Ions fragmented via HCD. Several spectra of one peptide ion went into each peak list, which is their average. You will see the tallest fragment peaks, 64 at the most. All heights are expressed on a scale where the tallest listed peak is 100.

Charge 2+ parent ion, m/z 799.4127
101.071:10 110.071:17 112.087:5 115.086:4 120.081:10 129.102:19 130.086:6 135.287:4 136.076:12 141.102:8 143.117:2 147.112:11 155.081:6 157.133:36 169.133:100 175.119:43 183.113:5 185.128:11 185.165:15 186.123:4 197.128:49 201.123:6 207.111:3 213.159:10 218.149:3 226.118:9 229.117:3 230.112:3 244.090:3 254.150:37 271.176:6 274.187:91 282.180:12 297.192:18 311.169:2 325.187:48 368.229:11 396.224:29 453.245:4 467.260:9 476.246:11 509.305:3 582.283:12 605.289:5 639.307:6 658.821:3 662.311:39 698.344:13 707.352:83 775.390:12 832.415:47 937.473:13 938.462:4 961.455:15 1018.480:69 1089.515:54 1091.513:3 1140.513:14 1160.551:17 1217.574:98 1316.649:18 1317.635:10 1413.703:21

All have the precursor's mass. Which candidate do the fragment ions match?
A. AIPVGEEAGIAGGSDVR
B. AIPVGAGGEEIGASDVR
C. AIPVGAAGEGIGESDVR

Candidate C.

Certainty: 0.99
Fragment ions: Imm-R-NH3 (112.087) | a2 (157.133) | internal PV-CO (169.133) | y1 (175.119) | b2 (185.128) | internal PV (197.128) | internal GEG (244.090) | internal PVG (254.150) | y2 (274.187) | b3 (282.180) | internal PVGA (325.187) | internal PVGAA (396.224) | internal PVGAAG (453.245) | y4 (476.246) | b6 (509.305) | y5 (605.289) | y14(2+) (658.821) | y6 (662.311) | y15-H2O(2+) (698.344) | y15(2+) (707.352) | y7 (775.390) | y8 (832.415) | y9 (961.455) | y10 (1018.480) | y11 (1089.515) | y12 (1160.551) | y13 (1217.574) | y14 (1316.649) | y14 13C (1317.635) | y15 (1413.703)